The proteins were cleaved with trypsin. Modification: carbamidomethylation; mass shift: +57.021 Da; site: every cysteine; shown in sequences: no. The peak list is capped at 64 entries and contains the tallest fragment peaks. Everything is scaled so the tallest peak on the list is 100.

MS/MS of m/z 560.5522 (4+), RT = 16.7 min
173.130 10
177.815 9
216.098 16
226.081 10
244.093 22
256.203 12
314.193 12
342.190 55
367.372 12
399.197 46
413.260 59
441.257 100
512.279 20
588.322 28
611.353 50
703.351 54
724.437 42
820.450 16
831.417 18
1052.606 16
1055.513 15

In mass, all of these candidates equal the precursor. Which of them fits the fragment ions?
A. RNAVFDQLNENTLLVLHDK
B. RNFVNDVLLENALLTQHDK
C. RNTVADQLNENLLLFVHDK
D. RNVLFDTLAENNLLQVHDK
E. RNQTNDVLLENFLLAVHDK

Choice A (RNAVFDQLNENTLLVLHDK). How many b and y ions match? 10 for A, 1 for B, 1 for C, 1 for D and 1 for E.

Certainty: firm
Matched peaks:
m/z 399.197: y3
m/z 512.279: y4
m/z 611.353: y5
m/z 724.437: y6
m/z 1052.606: y9
m/z 342.190: b3
m/z 441.257: b4
m/z 588.322: b5
m/z 703.351: b6
m/z 831.417: b7
m/z 314.193: a3
m/z 413.260: a4
m/z 216.098: NT internal
m/z 244.093: DQ internal